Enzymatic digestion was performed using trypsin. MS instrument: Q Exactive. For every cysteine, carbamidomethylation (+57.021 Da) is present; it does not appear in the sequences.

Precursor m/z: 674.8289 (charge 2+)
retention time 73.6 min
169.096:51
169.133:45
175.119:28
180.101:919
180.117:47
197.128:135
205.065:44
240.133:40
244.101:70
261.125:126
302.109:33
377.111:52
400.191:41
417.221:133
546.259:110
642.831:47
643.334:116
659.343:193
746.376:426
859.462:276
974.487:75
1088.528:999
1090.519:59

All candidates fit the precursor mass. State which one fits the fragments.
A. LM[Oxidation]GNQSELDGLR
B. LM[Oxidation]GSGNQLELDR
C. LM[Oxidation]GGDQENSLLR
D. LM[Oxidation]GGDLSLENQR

Best fit: D
Count the b and y ions that match: 3 for A, 3 for B, 5 for C and 9 for D.

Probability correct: 99%
Fragment ions:
ion	m/z
y10	1088.528
y6	746.376
y7	859.462
y5	659.343
b2-CH4SO	197.128
y3	417.221
b2	261.125
y4	546.259
y8	974.487
M[Oxidation]GGD internal	377.111
prec-CH4SO^2	642.831
M[Oxidation]G internal	205.065
y3-NH3	400.191
y1	175.119